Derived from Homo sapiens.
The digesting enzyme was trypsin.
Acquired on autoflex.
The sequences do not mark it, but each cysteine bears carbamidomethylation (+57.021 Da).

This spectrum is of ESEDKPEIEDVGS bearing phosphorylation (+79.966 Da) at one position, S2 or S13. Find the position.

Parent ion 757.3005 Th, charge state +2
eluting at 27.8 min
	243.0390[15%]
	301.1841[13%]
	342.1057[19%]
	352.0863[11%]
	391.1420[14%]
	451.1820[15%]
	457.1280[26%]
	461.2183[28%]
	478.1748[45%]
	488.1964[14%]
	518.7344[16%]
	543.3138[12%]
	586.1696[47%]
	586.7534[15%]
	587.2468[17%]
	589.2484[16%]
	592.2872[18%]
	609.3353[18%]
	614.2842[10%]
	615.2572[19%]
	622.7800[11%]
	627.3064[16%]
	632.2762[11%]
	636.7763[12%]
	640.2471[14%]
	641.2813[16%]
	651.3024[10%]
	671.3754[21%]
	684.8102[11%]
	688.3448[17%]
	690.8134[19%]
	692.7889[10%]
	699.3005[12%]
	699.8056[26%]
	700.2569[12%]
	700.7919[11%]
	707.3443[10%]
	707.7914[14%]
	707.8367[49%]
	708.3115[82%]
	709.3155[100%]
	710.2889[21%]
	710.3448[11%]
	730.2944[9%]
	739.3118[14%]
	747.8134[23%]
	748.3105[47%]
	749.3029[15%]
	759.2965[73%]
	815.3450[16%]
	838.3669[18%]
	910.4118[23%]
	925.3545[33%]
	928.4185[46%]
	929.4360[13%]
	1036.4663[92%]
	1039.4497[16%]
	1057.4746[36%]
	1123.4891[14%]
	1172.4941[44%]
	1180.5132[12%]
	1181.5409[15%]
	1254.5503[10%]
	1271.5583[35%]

S13 fits y5 at 586.1696, b8 at 928.4185 and b10 at 1172.4941; the alternative, S2, fails to. The modification resides on S13; written in full, ESEDKPEIEDVGS[+79.9663].

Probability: 0.99
Ions assigned:
243.04,y2
342.11,y3
457.13,y4
586.17,y5
925.35,y8
692.79,y12 2+
589.25,b5
815.35,b7
928.42,b8
1057.47,b9
1172.49,b10
586.75,b10 2+
1271.56,b11
488.20,y5-H3PO4
640.25,y11-H2O 2+
910.41,b8-H2O
1039.45,b9-H2O
1254.55,b11-NH3
708.31,parent-H3PO4 2+